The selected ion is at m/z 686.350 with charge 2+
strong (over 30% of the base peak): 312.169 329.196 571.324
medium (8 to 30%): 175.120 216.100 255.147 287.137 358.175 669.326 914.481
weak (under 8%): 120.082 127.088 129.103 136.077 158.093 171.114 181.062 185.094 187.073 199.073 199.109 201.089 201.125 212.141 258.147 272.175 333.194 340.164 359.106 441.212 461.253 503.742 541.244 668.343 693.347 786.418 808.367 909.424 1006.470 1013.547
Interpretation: SQAAVGAVPEGAWK picked at isotope +1 - 90%
Calculated monoisotopic mass: 1369.6990 Da; From protein: Polyamine-transporting ATPase 13A2 (ATP13A2, Q9NQ11); Organism: Homo sapiens; Observed mass: 1370.685 Da (M+1 peak)
Peak labels:
- 333.194: y2 +WK
- 461.253: y4 +GA
- 786.418: y7 +VPE
- 914.481: y9 +GA
- 1013.547: y10 +V
- 216.100: b2 +SQ
- 287.137: b3 +A
- 358.175: b4 +A
- 129.103: y1-H2O
- 199.073: b2-NH3
- 340.164: b4-H2O
- 541.244: int PEGAW

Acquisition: The analysed material came from Homo sapiens. The proteins underwent trypsin digestion. Note that fragmentation was by HCD.